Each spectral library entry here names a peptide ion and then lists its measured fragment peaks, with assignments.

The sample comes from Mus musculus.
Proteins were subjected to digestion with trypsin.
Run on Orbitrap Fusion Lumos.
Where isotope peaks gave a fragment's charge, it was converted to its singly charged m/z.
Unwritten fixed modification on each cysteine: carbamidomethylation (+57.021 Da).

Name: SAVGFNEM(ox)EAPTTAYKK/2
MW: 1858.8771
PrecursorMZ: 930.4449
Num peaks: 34
129.102 3 y(1)-H2O
147.113 1 y(1)
148.050 2
148.058 6
148.067 4
148.075 2
159.076 3 b(2)
258.143 3 b(3)
275.206 1 y(2)
315.165 4 b(4)
434.238 1 a(5)
438.269 5 y(3)
462.234 1 b(5)
509.308 3 y(4)
576.275 1 b(6)
610.354 2 y(5)
705.317 1 b(7)
808.454 26 y(7)
819.912 3
879.492 12 y(8)
889.934 3
1008.534 9 y(9)
1091.569 3 y(10)-CH4SO
1155.576 6 y(10)
1284.611 8 y(11)
1334.655 6 y(12)-CH4SO
1398.652 18 y(12)
1538.748 4 y(14)-CH4SO
1545.724 5 y(13)
1602.745 31 y(14)
1701.809 15 y(15)
1795.880 31
1842.859 12
1859.879 100 parent
Reliability: 99%